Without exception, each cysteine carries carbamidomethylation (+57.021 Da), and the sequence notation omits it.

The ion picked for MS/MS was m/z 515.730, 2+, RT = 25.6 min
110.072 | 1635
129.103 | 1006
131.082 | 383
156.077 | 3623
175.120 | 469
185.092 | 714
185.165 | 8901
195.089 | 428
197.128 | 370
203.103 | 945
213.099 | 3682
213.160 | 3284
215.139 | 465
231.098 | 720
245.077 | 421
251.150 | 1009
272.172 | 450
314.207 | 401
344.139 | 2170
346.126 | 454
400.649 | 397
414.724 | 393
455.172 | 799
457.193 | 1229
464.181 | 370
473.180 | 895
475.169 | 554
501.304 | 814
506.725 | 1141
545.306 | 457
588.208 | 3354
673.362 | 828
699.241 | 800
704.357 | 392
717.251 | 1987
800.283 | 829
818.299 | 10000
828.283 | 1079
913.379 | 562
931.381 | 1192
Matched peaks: 110.072 imm H, 156.077 y1, 185.165 a2, 195.089 y2-H2O, 197.128 internal-LT-H2O, 203.103 internal-TE-CO, 213.099 y2, 213.160 b2, 215.139 internal-LT, 231.098 internal-TE, 245.077 internal-ED, 314.207 b3, 344.139 y3, 346.126 internal-TED, 400.649 y7-H2O 2+, 455.172 y4-H2O, 457.193 y8-H2O 2+, 473.180 y4, 475.169 internal-TEDE, 506.725 parent-H2O 2+, 588.208 y5, 699.241 y6-H2O, 717.251 y6, 800.283 y7-H2O, 818.299 y7, 913.379 y8-H2O, 931.381 y8
Likeliest peptide: VLTEDEMGH
Estimated confidence: 99%
Modifications: none; Formula: C42H67N11O17S; Matched intensity: 86%; Source protein: Farnesyl pyrophosphate synthase (FDPS, P14324); Residues: 93-101; Organism: Homo sapiens; Order not fixed by the main ion series: none

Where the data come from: Source species: Homo sapiens. The technique used to fragment the peptides was HCD.